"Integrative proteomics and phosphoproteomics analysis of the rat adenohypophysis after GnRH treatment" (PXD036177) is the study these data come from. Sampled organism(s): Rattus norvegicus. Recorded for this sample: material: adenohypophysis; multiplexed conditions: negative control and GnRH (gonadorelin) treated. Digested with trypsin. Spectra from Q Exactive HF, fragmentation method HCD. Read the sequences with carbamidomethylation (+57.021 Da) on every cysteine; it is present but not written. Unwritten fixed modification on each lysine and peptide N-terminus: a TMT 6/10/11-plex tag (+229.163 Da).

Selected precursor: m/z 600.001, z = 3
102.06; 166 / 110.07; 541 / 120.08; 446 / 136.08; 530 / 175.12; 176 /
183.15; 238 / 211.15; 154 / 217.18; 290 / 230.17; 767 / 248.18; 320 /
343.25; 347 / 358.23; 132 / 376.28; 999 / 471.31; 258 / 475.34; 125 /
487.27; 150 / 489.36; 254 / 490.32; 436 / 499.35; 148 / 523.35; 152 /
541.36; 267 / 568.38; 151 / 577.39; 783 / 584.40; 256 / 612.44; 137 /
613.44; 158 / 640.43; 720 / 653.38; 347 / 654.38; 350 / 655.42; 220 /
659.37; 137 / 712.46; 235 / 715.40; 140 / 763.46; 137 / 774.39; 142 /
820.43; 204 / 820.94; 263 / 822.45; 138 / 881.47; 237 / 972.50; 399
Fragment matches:
* 175.12 = y1 +R
* 659.37 = y5
* 358.23 = b1 +Q
* 471.31 = b2 +L
* 584.40 = b3 +L
* 712.46 = b5 +AG
* 102.06 = imm E
* 230.17 = tag ion
Best match: QLLAGPNTDLEELR [0.90]
Monoisotopic mass: 1796.9835 Da
Backbone bonds with an ion: 6 of 13
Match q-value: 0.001
Observed mass: 1796.981 Da